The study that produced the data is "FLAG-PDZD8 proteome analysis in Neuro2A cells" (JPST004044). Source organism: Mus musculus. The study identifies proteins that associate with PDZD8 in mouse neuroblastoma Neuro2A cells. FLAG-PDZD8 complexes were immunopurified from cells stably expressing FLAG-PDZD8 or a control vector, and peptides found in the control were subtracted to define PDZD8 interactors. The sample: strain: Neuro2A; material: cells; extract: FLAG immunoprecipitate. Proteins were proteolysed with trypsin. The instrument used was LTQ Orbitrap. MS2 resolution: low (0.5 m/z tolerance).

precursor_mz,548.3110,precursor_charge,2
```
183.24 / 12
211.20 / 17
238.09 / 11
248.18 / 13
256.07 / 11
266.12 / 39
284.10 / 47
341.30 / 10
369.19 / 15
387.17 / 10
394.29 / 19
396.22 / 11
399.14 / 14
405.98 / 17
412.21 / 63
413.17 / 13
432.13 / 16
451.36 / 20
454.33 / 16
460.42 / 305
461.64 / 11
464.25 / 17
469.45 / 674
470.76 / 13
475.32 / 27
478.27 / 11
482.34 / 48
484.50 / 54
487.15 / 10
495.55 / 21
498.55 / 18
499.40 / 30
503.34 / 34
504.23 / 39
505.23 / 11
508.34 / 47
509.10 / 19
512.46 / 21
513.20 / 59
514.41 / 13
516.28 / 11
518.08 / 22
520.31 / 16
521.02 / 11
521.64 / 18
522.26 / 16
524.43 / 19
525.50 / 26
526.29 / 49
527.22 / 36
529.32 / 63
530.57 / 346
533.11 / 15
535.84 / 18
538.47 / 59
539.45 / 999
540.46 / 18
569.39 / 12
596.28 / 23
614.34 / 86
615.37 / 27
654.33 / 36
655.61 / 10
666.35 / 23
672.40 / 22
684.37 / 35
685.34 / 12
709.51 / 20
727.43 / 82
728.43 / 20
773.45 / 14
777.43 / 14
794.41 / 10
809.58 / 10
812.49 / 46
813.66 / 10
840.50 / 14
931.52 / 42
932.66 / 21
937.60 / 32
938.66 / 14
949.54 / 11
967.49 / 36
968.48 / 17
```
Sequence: ASPLLSDKHK (confidence 99%)
Modifications: none
Formula: C48H82N14O15
Calculated mass: 1094.6084 Da
Precursor mass error: -0.9 ppm
Explained intensity: 62%
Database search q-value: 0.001
From protein: Dedicator of cytokinesis protein 4 (Dock4, P59764)
Position in protein: 1708-1717
Protein's organism: Mus musculus
Measured neutral mass: 1094.607 Da
Order not shown by the fragments: A1-S2, P3-L4, S6-D7, H9-K10
Peak identities: y2 284.10 | y3 412.21 | y5 614.34 | y6 727.43 | y8 937.60 | y8^2 469.45 | b5 482.34 | b7 684.37 | b8 812.49 | y2-18 266.12 | y5-18 596.28 | y8-18^2 460.42 | b7-18 666.35 | b9-18 931.52 | precursor-18^2 539.45 | y3 iso1 413.17 | y5 iso1 615.37 | b7 iso1 685.34 | y6 iso1 728.43 | b8 iso1 813.66 | b9-18 iso1 932.66 | y8 iso1 938.66